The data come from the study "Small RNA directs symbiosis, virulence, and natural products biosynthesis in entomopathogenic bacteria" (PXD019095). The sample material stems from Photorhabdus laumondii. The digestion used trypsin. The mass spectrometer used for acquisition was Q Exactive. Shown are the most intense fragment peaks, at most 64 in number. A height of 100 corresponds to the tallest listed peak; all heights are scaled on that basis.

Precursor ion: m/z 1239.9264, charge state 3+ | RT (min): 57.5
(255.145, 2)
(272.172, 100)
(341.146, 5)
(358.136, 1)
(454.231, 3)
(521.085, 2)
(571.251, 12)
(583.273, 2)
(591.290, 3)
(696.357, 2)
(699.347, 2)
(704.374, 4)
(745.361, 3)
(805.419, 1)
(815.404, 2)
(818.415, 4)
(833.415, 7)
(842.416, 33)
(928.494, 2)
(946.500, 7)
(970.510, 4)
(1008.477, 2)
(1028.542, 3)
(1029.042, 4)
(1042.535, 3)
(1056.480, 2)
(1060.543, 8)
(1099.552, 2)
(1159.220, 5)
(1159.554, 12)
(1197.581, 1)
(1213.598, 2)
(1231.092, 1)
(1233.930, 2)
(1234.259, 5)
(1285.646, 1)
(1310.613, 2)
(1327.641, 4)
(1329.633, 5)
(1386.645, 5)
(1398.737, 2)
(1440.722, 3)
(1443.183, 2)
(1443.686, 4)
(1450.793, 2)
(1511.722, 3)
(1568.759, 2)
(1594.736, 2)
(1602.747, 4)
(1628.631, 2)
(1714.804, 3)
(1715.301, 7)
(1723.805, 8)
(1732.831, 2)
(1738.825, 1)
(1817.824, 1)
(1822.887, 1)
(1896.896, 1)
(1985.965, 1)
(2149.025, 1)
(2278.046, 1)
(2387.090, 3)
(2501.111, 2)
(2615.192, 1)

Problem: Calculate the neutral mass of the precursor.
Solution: First m/z − 1.00728, then × 3: 3716.757 Da.

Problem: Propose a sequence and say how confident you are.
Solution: {"EIPNELHINPQLC(+57.02)TYYYEINNEKPPFNDPR": "confident, 99%"}

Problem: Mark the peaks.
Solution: {"255.145": "y2-NH3", "272.172": "y2", "341.146": "internal PNE", "358.136": "internal NNE", "454.231": "b4", "571.251": "internal PPFND", "583.273": "b5", "591.290": "internal PNELH", "696.357": "b6", "704.374": "internal PNELHI", "745.361": "y6", "805.419": "a7", "815.404": "b7-H2O", "833.415": "b7", "842.416": "y7", "928.494": "b8-H2O", "946.500": "b8", "970.510": "y8", "1042.535": "b9-H2O", "1060.543": "b9", "1099.552": "y9", "1159.220": "y28^3", "1159.554": "y28^3 iso1", "1213.598": "y10", "1233.930": "parent-H2O^3", "1234.259": "parent-NH3^3", "1285.646": "b11", "1310.613": "y11-NH3", "1327.641": "y11", "1386.645": "y22^2", "1398.737": "b12", "1440.722": "y12", "1443.183": "y23^2", "1443.686": "y23^2 iso1", "1511.722": "y24^2", "1715.301": "b28-NH3^2", "1723.805": "b28^2", "1732.831": "y14", "1822.887": "b15", "2149.025": "b17", "2278.046": "b18"}